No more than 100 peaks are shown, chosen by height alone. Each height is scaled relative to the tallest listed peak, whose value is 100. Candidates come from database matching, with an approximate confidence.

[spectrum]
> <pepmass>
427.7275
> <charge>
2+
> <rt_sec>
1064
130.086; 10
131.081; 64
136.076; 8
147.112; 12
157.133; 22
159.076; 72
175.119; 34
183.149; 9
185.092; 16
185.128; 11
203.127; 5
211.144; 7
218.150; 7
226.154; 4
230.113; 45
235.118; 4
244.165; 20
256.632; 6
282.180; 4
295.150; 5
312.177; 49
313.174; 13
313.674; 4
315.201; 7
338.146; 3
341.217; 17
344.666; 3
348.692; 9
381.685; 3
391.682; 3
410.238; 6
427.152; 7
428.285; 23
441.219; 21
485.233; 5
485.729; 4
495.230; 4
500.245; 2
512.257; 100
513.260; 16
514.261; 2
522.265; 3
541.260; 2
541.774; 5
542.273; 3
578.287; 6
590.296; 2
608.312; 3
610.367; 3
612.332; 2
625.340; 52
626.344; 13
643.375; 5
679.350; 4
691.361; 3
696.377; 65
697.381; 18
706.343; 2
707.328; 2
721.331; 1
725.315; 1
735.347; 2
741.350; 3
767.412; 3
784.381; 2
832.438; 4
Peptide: SAALAEHR
Probability: 99%
Elemental formula: C35H59N13O12; Monoisotopic mass: 853.4406 Da; Precursor error: -0.2 ppm; Cleavages seen: 7 of 7; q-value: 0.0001; Protein match: Paternally-expressed gene 3 protein (Peg3, Q3URU2); Protein positions: 390-397; Species: Mus musculus; Neutral mass: 853.440 Da; Order not fixed by the main ion series: none
What each peak is:
y4 512.257
b2 159.076
y6 696.377
a2 131.081
y5 625.340
y2 312.177
b3 230.113
y1 175.119
internal AL-CO 157.133
y3 441.219
y6 13C 697.381
y4 13C 513.260
y5 13C 626.344
y5^2 313.174
internal AL 185.128
y6^2 348.692
y4^2 256.632
y2-NH3 295.150
y6-NH3 679.350
y4-NH3 495.230
y5^2 13C 313.674
y5-NH3 608.312
internal AEH 338.146
y7 767.412
y4 13C2 514.261

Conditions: Biological source: Mus musculus. The study asks which proteins interact with the ubiquitin ligase Uhrf2 in hepatocytes, since Uhrf2 regulates liver regeneration. AML12 cells with doxycycline-inducible Uhrf2-BioID were biotin-labelled, some also treated with the proteasome inhibitor MG-132, and biotinylated proteins were pulled down with streptavidin for mass spectrometry. Sample details: strain: AML12; material: hepatocyte cell line cells; genotype: doxycycline-inducible Uhrf2-BioID; treatment: doxycycline + MG-132; dose: doxycycline 10 ug/ml, MG-132 5 uM; medium: DMEM, 10% FBS, 1% penicillin/streptomycin, 50 uM biotin; extract: streptavidin pull-down of biotinylated proteins. For digestion, trypsin was used. The measurements were made on Q Exactive HF.